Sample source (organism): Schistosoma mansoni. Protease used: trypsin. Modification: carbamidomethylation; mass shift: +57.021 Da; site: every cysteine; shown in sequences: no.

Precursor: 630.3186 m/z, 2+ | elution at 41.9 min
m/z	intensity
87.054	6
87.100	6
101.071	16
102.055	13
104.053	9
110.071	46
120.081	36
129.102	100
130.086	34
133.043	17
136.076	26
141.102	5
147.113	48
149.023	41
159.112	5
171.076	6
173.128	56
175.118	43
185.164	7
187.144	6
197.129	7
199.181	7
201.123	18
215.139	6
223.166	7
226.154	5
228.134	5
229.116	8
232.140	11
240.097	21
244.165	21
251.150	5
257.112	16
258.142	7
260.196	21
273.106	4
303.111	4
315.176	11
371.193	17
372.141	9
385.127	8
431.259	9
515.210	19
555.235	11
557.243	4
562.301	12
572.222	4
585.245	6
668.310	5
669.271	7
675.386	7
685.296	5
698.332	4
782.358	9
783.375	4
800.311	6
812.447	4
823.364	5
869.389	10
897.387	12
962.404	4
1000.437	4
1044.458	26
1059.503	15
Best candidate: TVCSHIGNMIK
Est. probability: 90%
Mods: only the fixed ones; Calculated mass: 1258.6162 Da; Precursor error: +5.1 ppm; Bond coverage: 7 of 10; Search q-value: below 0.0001; Protein match: Large ribosomal subunit protein uL6 (G4VG38); Residues: 69-79; Taxon: Schistosoma mansoni; Order taken from the database: T1-V2, C3-S4, G7-N8
Peak labels: 147.113 -> y1+; 260.196 -> y2+; 562.301 -> y5+; 675.386 -> y6+; 812.447 -> y7+; 1059.503 -> y9+; 201.123 -> b2+; 585.245 -> b5+; 698.332 -> b6+; 869.389 -> b8+; 1000.437 -> b9+; 129.102 -> y1-H2O+; 130.086 -> y1-NH3+; 173.128 -> a2+; 303.111 -> internal-GNM; 385.127 -> internal-CSH; 87.054 -> immonium N; 104.053 -> immonium M; 110.071 -> immonium H; 133.043 -> immonium C(cam)